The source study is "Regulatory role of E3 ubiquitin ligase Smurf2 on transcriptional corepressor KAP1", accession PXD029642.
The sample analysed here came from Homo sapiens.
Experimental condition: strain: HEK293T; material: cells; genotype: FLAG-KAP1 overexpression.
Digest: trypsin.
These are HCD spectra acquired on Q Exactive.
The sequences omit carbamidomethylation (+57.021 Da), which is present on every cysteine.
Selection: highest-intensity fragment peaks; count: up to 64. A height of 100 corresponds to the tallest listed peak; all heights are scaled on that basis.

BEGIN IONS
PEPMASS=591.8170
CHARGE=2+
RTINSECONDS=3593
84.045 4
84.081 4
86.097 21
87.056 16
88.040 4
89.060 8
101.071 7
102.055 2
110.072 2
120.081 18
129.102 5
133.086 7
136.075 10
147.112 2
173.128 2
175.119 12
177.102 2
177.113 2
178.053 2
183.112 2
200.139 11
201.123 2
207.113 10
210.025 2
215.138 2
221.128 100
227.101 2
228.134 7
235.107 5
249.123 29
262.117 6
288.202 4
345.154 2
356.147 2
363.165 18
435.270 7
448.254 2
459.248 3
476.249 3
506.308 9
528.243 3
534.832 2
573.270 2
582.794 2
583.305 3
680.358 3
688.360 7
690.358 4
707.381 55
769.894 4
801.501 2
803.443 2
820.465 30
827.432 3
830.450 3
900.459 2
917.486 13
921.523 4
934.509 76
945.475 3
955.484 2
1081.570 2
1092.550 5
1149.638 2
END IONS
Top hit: TFNLNSAFIR
Probability: 0.99
Molecular formula: C54H83N15O15
Theoretical neutral mass: 1181.6193 Da
Precursor error: +0.1 ppm
Explained intensity: 77%
Bonds covered: 8 of 9
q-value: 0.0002
Protein match: RB-associated KRAB zinc finger protein (RBAK, Q9NYW8)
Residues: 465-474
Taxon: Homo sapiens
Matched peaks: 86.097: imm(L/I) | 87.056: imm(N) | 120.081: imm(F) | 175.119: y1 | 200.139: int. NL-CO | 221.128: a2 | 228.134: int. NL | 249.123: b2 | 262.117: int. FN | 288.202: y2 | 345.154: b3-H2O | 363.165: b3 | 435.270: y3 | 448.254: a4 | 459.248: y8-NH3++ | 476.249: b4 | 506.308: y4 | 573.270: b5-NH3 | 583.305: precursor-NH3++ | 690.358: y6-NH3 | 707.381: y6 | 803.443: y7-NH3 | 820.465: y7 | 917.486: y8-NH3 | 934.509: y8 | 1081.570: y9